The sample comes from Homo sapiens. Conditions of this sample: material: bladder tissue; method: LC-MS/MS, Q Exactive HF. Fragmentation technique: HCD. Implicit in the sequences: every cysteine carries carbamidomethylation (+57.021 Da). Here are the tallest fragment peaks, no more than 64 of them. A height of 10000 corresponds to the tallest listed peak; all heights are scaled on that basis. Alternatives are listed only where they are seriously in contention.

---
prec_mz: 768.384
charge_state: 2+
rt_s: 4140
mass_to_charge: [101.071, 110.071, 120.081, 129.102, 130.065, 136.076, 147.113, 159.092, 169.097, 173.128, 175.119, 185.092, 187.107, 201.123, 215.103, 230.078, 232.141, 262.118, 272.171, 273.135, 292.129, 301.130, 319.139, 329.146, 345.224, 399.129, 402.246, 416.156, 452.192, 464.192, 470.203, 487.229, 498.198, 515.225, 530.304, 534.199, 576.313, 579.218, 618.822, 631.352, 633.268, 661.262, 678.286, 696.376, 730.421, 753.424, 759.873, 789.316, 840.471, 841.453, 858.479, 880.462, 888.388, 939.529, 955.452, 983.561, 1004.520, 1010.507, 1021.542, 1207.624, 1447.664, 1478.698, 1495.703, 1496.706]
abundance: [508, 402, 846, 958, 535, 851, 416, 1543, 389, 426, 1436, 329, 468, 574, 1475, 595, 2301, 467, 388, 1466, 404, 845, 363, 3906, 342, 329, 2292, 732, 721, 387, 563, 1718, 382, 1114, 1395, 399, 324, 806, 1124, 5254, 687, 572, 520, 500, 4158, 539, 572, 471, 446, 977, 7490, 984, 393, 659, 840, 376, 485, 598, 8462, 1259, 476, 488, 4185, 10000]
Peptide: VDNWYQVTQGIGR (confident)
Elemental formula: C68H102N20O21; Cleavages seen: 11 of 12; Source protein: Apolipoprotein L2 (APOL2, Q9BQE5); Protein positions: 210-222; Order not shown by the fragments: V1-D2
Peak assignments: y9 at 1021.54, y8 at 858.48, y6 at 631.35, y7 at 730.42, b3 at 329.15, y2 at 232.14, y4 at 402.25, a4 at 487.23, imm. W at 159.09, b2 at 215.10, NW-CO internal at 273.14, y1 at 175.12, y5 at 530.30, y10 at 1207.62, b4 at 515.23, y8-NH3 at 841.45, imm. Y at 136.08, NW internal at 301.13, DNWY internal at 579.22, DNW internal at 416.16, DN internal at 230.08, VT internal at 201.12, precursor-NH3 2+ at 759.87, b5-NH3 at 661.26, b5 at 678.29, imm. Q at 101.07, y9-NH3 at 1004.52, b6-NH3 at 789.32, a2 at 187.11, y8-H2O at 840.47, VT-CO internal at 173.13, YQ internal at 292.13, b7-NH3 at 888.39, NWY internal at 464.19, b4-NH3 at 498.20, y3 at 345.22